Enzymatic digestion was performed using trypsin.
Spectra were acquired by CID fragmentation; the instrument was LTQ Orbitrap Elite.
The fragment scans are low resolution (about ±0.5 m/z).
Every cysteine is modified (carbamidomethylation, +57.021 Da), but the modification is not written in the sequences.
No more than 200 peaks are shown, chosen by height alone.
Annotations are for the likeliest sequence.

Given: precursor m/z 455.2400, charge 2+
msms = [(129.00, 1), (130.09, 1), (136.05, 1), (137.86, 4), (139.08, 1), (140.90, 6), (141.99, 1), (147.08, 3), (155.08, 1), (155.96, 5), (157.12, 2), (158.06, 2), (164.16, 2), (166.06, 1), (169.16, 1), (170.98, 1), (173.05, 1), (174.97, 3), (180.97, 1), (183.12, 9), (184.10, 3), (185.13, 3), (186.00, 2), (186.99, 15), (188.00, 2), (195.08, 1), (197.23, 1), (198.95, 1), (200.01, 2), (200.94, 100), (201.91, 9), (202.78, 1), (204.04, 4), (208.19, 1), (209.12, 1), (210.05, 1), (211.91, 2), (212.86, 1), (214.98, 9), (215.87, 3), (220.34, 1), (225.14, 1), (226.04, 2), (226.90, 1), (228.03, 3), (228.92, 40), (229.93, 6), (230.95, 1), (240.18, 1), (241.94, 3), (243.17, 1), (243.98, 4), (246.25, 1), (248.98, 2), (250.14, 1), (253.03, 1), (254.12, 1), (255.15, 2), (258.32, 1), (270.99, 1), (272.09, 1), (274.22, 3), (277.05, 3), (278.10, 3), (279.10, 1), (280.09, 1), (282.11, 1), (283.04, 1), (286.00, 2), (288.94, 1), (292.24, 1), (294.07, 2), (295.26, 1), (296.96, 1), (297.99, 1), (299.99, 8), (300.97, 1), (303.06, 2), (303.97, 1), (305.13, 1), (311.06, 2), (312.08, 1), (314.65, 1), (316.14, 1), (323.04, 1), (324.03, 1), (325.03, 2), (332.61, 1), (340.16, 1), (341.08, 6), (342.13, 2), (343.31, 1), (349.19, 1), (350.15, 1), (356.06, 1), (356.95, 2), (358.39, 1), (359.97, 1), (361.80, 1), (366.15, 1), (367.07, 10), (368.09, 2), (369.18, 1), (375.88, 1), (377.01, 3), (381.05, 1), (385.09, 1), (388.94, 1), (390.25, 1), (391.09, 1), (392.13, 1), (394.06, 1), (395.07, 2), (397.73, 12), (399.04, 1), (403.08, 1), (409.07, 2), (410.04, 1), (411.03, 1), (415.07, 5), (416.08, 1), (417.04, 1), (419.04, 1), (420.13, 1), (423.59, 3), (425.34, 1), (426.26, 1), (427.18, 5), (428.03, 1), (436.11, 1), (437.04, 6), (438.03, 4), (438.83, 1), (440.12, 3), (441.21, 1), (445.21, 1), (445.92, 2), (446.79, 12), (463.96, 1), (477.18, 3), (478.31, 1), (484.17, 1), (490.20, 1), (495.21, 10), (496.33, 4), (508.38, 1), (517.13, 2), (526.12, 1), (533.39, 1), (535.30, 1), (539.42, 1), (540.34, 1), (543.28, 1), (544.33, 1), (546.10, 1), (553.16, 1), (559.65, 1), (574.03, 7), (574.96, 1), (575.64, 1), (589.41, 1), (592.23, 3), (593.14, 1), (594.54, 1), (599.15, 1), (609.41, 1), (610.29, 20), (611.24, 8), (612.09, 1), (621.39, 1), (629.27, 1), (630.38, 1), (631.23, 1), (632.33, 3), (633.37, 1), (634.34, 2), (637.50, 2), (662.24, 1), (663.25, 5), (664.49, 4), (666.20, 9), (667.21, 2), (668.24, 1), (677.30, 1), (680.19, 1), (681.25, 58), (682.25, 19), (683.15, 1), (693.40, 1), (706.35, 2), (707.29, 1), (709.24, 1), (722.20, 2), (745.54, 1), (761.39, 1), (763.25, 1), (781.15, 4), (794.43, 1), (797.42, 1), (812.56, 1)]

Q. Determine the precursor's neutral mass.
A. The expression (m/z − 1.00728) × 2 evaluates to 908.465 Da.

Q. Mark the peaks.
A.
y1 147.08
y2-NH3 186.99
a2 200.94
y2 204.04
b2 228.92
b3 299.99
y6 2+ 341.08
y3 367.07
y3 M+1 368.09
y7 2+ 397.73
b4 415.07
b4 M+1 416.08
y4-H2O 477.18
y4-H2O M+1 478.31
y4 495.21
y5-H2O 592.23
y5-H2O M+1 593.14
y5 610.29
y5 M+1 611.24
y6-H2O 663.25
y6 681.25
y6 M+1 682.25
b6 706.35
b6 M+1 707.29

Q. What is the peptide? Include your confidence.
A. DLADKYGK
Conf.: 99%

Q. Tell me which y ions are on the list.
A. y1, y2, y3, y4, y5, y6 and y7.

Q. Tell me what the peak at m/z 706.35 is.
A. The peak at m/z 706.35 comes from b6, that is, the first 6 residues (DLADKY), charge 1+.

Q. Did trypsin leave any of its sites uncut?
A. Missed sites: 1, after K5.

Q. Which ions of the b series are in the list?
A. b2, b3, b4 and b6.